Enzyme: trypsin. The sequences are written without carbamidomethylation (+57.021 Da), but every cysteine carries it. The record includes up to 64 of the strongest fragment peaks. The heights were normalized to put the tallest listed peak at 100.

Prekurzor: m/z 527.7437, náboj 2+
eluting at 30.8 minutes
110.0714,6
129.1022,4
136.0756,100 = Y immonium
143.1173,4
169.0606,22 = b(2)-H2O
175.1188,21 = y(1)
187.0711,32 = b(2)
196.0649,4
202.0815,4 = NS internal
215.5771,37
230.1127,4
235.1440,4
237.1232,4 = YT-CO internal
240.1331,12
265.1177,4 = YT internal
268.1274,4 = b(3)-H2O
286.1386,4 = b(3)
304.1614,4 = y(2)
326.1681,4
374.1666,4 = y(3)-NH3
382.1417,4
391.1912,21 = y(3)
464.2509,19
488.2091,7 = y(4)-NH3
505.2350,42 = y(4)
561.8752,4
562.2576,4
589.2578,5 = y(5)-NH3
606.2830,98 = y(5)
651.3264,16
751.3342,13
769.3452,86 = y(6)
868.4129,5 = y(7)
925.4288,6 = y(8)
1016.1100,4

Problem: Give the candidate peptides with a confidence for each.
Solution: EGVYTNSER [confident]

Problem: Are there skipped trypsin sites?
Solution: The peptide contains none.

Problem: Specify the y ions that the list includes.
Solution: y1, y2, y3, y4, y5, y6, y7 and y8.

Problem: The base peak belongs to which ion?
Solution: m/z 136.0756 is identified as Y immonium, representing the immonium ion of tyrosine.

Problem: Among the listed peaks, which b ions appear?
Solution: b2 and b3.